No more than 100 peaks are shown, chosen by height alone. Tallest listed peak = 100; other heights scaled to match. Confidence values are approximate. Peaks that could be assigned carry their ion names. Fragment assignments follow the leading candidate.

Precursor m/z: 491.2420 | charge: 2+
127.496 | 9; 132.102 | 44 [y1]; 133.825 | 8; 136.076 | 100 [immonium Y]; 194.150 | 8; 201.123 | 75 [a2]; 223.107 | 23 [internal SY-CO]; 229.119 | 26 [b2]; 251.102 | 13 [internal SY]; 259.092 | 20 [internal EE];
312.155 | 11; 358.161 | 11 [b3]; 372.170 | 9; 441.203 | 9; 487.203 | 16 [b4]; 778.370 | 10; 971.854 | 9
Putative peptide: DIEEISYL, near certain, 98%
Elemental formula: C44H68N8O17; Calculated mass: 980.4702 Da; Precursor error: -0.8 ppm; Explained intensity: 82%; From protein: TPR repeat-containing protein YsoA (ysoA, P94569); Residues the ladder does not order: D1-I2, I5-Y7

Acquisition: Source species: Bacillus subtilis subsp. subtilis str. 168. The sample: strain: 168. Digestion was done with trypsin. What were the spectra measured on? Q Exactive.